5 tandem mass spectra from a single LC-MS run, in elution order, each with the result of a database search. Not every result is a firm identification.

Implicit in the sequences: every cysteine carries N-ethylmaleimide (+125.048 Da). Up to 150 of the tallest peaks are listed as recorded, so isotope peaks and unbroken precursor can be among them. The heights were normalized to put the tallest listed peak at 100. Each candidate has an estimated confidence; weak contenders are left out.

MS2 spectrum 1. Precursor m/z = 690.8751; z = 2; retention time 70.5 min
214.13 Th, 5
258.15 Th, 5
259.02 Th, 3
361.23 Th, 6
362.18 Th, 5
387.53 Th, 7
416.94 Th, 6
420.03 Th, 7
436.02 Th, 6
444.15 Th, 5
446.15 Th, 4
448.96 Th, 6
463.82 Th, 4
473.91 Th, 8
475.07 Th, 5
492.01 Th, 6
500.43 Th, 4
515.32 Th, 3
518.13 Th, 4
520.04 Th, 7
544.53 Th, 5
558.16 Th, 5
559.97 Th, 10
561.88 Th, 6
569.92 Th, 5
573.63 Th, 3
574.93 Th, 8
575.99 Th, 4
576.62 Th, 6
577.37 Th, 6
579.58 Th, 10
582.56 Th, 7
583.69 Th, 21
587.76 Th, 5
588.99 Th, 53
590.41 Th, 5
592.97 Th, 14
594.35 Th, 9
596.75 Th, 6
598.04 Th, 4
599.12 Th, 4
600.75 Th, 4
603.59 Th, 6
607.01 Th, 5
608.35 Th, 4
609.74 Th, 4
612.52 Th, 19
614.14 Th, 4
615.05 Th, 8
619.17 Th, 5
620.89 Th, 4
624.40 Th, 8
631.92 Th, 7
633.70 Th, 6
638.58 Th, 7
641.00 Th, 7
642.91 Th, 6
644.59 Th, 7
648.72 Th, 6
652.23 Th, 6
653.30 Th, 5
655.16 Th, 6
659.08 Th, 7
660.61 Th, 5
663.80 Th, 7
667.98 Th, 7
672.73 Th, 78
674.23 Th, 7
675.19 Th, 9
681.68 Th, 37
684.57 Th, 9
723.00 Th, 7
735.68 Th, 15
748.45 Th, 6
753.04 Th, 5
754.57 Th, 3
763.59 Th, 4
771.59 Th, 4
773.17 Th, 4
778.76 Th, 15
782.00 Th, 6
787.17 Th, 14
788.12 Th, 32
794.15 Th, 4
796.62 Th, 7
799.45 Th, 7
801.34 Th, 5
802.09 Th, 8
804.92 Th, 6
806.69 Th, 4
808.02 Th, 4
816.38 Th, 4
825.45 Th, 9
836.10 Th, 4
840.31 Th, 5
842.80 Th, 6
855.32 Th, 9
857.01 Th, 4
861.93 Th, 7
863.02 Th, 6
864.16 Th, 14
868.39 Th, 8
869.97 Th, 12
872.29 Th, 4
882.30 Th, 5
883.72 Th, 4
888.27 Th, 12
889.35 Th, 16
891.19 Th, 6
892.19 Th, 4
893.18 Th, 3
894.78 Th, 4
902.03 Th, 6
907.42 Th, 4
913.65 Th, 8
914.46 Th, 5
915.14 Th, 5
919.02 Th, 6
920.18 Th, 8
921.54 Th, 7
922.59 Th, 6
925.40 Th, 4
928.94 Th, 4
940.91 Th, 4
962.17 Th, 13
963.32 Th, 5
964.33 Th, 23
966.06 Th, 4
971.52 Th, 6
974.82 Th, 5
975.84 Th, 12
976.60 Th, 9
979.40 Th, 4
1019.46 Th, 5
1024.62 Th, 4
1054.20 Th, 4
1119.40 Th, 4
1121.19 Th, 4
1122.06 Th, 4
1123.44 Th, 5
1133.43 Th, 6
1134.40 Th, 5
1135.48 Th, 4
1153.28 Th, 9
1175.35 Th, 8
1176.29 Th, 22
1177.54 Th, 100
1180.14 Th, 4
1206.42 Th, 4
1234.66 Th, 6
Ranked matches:
1) GVTFSTPTDIITK picked at isotope +1, 0.99
Mods: none
Measured neutral mass: 1379.736 Da (M+1 peak)
Order taken from the database: G1-V2, T3-S5, P7-T8, D9-K13
Peak annotations: 588.99 y5; 787.17 y7; 888.27 y8; 612.52 y11 2+; 492.01 b5; 592.97 b6; 574.93 b6-H2O; 773.17 b8-H2O; 575.99 b6-H2O isotope

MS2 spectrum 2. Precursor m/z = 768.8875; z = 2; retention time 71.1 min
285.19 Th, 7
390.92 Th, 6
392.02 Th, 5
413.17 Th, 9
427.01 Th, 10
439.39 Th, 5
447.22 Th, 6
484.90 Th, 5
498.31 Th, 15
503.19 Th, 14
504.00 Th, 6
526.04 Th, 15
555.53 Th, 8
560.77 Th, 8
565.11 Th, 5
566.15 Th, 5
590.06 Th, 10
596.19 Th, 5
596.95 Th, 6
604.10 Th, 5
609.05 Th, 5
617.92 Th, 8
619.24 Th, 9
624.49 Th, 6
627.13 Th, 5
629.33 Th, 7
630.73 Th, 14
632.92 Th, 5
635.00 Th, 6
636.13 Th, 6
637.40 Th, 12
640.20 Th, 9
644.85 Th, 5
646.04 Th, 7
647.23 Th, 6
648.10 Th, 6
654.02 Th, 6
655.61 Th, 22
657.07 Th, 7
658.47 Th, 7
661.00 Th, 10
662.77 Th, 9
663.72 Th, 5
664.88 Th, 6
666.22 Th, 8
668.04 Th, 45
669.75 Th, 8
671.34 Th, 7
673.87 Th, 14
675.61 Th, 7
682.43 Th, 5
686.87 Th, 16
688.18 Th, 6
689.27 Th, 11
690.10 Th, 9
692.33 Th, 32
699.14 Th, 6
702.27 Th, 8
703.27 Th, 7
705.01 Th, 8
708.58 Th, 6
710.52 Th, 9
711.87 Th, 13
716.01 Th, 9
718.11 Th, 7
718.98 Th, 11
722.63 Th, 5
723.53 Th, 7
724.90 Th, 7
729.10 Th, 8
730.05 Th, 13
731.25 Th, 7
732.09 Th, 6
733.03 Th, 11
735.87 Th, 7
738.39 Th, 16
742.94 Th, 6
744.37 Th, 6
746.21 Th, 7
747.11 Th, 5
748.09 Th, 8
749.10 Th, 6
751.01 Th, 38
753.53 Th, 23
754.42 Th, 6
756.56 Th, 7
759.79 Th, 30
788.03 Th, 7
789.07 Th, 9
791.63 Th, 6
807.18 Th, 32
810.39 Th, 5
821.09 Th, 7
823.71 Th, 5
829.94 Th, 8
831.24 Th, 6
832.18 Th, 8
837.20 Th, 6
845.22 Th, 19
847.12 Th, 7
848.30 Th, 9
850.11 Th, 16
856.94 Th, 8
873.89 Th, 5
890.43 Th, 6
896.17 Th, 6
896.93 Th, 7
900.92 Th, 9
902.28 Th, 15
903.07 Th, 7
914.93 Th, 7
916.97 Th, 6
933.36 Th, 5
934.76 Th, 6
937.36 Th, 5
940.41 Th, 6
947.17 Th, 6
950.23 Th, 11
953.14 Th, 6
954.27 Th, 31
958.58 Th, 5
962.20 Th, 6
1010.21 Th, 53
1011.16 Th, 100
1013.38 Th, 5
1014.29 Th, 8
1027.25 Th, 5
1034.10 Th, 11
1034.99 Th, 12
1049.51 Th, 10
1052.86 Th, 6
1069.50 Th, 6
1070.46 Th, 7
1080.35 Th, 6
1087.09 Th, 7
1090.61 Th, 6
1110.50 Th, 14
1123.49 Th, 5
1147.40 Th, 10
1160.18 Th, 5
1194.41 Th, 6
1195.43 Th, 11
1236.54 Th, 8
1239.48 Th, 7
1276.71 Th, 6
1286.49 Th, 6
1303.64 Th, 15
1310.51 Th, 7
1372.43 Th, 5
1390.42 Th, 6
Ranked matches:
1) LIAEVGFDPEYGAR, 0.99
Mods: none
Measured neutral mass: 1535.760 Da
Order taken from the database: P9-R14
Peak annotations: 692.33 y6; 807.18 y7; 954.27 y8; 1011.16 y9; 1110.50 y10; 1239.48 y11; 1310.51 y12; 655.61 y12 2+; 427.01 b4; 526.04 b5; 730.05 b7; 845.22 b8; 565.11 b6-H2O; 759.79 parent-H2O 2+; 731.25 b7 isotope

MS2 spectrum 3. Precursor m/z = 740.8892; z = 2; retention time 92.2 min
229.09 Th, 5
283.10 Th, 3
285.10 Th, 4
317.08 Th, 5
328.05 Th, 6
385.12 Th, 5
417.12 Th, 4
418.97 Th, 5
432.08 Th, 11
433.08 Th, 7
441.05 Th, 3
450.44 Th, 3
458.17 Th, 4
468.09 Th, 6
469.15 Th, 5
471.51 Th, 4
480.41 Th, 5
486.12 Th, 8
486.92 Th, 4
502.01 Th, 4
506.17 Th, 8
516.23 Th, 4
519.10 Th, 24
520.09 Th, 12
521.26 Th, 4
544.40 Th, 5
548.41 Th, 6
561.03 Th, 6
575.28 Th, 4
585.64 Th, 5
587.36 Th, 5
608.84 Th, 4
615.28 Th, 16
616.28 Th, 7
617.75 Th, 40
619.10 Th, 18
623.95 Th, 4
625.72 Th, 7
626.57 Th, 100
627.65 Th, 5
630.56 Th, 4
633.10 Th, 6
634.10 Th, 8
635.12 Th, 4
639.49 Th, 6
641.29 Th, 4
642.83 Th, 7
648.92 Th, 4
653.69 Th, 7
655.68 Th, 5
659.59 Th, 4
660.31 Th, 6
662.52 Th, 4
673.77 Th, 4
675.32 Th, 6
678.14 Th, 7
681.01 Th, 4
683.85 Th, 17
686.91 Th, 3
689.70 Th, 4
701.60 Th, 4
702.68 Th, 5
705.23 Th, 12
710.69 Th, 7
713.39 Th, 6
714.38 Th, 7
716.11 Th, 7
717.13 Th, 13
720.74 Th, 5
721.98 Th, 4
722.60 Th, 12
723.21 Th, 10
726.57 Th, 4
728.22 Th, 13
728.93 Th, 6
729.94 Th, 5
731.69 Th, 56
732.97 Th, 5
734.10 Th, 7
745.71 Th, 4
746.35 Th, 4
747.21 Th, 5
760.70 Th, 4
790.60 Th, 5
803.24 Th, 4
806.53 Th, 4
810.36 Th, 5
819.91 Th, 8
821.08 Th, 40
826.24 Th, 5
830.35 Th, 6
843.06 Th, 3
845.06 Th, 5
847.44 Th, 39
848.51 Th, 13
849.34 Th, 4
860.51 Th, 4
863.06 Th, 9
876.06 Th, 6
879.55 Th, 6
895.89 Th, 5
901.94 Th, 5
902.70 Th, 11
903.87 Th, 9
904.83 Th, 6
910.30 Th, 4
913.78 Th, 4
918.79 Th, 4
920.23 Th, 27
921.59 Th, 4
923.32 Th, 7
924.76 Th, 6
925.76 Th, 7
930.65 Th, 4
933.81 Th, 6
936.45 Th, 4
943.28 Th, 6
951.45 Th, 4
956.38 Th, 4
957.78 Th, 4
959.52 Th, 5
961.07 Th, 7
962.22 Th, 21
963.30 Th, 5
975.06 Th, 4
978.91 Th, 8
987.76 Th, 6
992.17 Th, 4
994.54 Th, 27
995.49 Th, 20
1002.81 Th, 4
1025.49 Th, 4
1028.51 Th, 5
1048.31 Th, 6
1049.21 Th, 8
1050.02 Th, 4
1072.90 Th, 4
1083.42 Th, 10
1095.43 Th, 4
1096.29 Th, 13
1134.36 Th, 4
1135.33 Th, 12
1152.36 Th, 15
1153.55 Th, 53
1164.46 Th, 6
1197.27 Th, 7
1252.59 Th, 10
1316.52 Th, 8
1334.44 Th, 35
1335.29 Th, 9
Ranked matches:
1) DIVGTFTQVSDGLK picked at isotope +1, 0.90
2) DIVGTFTQ(deam)VSDGLK, 0.10
Mods: none
Measured neutral mass: 1479.764 Da (M+1 peak)
Order taken from the database: D1-I2, Q8-V9, G12-K14
Peak annotations, taking the likeliest candidate: 317.08 y3; 432.08 y4; 519.10 y5; 746.35 y7; 847.44 y8; 994.54 y9; 1095.43 y10; 1152.36 y11; 626.57 y12 2+; 229.09 b2; 328.05 b3; 385.12 b4; 486.12 b5; 728.22 y7-H2O; 468.09 b5-H2O; 615.28 b6-H2O; 1316.52 b13-NH3; 458.17 a5; 731.69 parent-H2O 2+; 616.28 b6-H2O isotope; 848.51 y8 isotope; 995.49 y9 isotope

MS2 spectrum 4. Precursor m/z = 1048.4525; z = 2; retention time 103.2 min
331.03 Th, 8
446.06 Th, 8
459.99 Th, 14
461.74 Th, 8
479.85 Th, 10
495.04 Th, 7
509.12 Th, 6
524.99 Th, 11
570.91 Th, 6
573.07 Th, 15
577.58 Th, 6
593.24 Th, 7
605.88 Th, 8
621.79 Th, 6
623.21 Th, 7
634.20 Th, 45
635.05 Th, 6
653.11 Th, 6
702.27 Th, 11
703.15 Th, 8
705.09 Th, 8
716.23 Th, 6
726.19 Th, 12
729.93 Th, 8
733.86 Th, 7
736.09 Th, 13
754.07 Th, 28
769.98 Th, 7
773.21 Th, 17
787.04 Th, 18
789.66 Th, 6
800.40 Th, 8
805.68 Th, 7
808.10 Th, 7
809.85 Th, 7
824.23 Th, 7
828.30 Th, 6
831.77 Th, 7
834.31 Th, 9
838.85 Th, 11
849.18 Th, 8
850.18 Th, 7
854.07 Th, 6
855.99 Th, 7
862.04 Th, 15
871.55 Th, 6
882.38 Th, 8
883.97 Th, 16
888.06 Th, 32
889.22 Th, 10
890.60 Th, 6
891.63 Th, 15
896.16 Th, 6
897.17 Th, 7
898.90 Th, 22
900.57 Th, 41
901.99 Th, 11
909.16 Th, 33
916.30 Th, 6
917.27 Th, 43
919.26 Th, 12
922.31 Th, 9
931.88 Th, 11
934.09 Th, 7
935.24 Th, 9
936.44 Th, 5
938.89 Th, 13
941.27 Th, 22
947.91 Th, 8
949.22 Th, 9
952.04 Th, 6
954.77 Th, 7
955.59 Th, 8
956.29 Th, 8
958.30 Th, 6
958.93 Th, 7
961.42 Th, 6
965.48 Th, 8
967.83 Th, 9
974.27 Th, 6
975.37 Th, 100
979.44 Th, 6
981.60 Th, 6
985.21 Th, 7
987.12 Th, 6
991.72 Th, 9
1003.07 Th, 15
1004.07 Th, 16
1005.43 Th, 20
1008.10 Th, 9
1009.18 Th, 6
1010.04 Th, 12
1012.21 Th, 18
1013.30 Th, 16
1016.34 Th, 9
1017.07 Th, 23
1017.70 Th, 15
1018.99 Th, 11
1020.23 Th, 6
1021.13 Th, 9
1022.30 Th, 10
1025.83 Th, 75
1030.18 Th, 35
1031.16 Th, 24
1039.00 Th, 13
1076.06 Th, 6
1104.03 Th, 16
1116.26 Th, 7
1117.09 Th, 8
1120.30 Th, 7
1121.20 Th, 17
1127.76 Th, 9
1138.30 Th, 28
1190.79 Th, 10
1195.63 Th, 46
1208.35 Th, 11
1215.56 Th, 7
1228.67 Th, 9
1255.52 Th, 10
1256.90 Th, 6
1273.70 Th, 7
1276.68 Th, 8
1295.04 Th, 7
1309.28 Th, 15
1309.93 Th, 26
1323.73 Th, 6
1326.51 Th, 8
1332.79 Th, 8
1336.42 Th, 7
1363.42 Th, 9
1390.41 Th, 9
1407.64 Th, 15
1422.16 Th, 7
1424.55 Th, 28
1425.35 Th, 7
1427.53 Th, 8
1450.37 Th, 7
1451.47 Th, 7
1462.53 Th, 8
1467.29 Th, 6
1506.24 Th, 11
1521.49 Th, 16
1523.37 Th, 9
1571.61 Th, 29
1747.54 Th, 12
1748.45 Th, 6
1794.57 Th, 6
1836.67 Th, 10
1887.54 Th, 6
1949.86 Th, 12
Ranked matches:
1) FM(ox)CFDNGYSDAELEAIK picked at isotope +2, 0.99
Mods: oxidation on M2
Measured neutral mass: 2094.890 Da (M+2 peak)
Order taken from the database: F1-M2, A15-K17
Peak annotations: 331.03 y3; 459.99 y4; 573.07 y5; 702.27 y6; 773.21 y7; 888.06 y8; 975.37 y9; 1138.30 y10; 1195.63 y11; 1309.28 y12; 1424.55 y13; 1571.61 y14; 900.57 y15 2+; 956.29 b7; 1521.49 b12; 958.30 y9-NH3; 495.04 a3; 889.22 y8 isotope; 1425.35 y13 isotope

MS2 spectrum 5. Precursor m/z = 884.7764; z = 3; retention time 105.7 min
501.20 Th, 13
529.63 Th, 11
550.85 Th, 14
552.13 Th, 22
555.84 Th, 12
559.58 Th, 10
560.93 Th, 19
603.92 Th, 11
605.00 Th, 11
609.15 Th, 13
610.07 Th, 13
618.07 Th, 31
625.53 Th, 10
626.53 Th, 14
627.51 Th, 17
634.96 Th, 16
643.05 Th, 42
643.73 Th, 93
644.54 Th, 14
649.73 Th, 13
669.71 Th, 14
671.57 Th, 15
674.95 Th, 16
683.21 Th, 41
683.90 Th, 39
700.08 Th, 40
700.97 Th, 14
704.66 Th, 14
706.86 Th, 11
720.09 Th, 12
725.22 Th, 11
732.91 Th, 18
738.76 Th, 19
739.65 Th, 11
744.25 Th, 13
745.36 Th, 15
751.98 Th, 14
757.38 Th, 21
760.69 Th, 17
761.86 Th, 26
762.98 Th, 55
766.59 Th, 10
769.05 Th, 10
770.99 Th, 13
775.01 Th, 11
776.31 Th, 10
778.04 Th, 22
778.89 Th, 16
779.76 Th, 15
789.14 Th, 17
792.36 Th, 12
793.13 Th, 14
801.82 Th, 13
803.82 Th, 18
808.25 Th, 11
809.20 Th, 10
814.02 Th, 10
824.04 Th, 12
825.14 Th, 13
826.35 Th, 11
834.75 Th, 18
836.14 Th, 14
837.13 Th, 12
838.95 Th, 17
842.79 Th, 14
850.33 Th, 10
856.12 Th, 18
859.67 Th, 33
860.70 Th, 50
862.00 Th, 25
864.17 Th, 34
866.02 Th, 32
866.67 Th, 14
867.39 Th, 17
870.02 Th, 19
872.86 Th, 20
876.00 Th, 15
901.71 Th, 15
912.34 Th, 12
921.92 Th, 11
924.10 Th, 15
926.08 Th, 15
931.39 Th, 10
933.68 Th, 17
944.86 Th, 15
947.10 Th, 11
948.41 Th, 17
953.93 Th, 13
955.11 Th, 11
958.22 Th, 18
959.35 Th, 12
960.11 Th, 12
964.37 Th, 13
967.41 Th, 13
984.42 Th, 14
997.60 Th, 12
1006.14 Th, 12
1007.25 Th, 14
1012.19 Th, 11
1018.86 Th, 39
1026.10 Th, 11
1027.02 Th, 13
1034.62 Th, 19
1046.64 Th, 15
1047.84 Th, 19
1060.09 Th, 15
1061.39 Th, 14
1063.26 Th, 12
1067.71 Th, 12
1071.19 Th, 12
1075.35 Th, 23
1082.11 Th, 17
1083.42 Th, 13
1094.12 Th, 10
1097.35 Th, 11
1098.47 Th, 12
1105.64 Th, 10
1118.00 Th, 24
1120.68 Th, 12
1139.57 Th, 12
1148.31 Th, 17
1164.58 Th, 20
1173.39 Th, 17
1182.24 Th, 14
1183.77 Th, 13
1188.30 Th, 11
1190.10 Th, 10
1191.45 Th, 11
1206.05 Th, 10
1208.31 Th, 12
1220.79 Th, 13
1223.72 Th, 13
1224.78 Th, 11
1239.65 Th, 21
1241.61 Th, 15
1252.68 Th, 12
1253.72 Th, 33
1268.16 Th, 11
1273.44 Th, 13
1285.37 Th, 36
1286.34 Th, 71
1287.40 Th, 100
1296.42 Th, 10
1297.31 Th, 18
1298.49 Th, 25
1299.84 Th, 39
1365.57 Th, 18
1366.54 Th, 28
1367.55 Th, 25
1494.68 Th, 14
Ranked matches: none found
Measured neutral mass: 2651.307 Da

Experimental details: Protease used: trypsin. How were the spectra acquired? On Orbitrap Fusion Lumos, using CID. Fragment m/z values are accurate only to about 0.5.